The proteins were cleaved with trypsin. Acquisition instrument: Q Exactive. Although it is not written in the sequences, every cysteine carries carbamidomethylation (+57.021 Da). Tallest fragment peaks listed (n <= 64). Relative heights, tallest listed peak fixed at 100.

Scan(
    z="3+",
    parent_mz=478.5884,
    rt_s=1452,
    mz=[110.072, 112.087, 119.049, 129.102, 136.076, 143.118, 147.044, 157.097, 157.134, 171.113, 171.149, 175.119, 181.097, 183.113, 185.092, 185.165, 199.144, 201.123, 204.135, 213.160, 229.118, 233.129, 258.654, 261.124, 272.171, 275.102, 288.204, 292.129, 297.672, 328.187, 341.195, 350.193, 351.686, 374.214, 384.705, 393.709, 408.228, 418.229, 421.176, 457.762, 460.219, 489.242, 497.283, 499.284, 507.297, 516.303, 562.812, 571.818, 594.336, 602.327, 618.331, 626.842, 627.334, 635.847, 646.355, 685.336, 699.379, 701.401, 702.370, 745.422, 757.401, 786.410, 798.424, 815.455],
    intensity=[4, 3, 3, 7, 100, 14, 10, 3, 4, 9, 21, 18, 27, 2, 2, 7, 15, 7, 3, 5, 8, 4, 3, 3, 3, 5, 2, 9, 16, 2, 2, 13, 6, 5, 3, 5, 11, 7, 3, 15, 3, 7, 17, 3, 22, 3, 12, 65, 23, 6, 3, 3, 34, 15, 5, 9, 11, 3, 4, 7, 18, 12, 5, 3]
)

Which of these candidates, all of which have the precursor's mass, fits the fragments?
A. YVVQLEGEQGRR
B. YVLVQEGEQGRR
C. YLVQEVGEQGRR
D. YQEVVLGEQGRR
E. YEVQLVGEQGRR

Candidate D.

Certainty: 99%
Fragment ions: 112.09 is immonium R-NH3 | 136.08 is immonium Y | 171.15 is internal VV-CO | 175.12 is y1 | 185.17 is internal VL-CO | 199.14 is internal VV | 201.12 is internal EV-CO | 213.16 is internal VL | 229.12 is internal EV | 258.65 is y4++ | 275.10 is b2-NH3 | 292.13 is b2 | 328.19 is internal EVV | 351.69 is y6++ | 408.23 is y7++ | 421.18 is b3 | 457.76 is y8++ | 507.30 is y9++ | 516.30 is y4 | 562.81 is y10-H2O++ | 571.82 is y10++ | 626.84 is y11-H2O++ | 627.33 is y5-H2O | 635.85 is y11++ | 685.34 is y6-NH3 | 702.37 is y6 | 798.42 is y7-NH3 | 815.46 is y7
Likely interfering peptide: AVSPLDAQR (2+), giving 171.11 is b2 | 374.21 is y3 | 489.24 is y4 | 602.33 is y5 | 699.38 is y6 | 786.41 is y7